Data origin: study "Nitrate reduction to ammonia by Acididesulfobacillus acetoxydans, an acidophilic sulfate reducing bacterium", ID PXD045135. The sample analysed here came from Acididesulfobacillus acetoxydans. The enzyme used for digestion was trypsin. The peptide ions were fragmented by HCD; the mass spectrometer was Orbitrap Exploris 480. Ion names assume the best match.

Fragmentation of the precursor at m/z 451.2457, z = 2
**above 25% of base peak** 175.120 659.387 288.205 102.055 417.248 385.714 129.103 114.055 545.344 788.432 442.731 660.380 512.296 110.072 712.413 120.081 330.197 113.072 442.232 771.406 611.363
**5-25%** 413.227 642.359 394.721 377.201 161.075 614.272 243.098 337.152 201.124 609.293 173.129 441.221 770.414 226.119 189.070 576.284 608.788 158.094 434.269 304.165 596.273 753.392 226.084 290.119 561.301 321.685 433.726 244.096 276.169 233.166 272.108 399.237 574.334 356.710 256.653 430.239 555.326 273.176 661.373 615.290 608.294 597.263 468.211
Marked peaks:
* 175.120 = y1
* 288.205 = y2
* 417.248 = y3
* 545.344 = y4
* 273.176 = y4^2
* 659.387 = y5
* 330.197 = y5^2
* 788.432 = y6
* 394.721 = y6^2
* 114.055 = b1
* 243.098 = b2
* 158.094 = y1-17
* 399.237 = y3-18
* 642.359 = y5-17
* 321.685 = y5-17^2
* 770.414 = y6-18
* 771.406 = y6-17
* 385.714 = y6-18^2
* 468.211 = b4-17
* 596.273 = b5-18
* 442.731 = precursor-17^2
* 226.084 = int EN-18
* 244.096 = int EN
* 102.055 = imm. E
ID: [Acetyl]-AENKEIR (very strong)
Mods: acetylation on the N-terminus
Calculated monoisotopic mass: 900.4665 Da
Protein match: succinate dehydrogenase (DEACI_2531, A0A8S0WZ93)
Position in protein: 2-8
Taxon: Acididesulfobacillus acetoxydans
Measured neutral mass: 900.477 Da
Likely co-fragmented peptide: GMTVVHTR, 2+, precursor 450.74. Ions: b2 189.070, y2 276.169, b3 290.119, y3 413.227, y4 512.296, y5 611.363, y6 712.413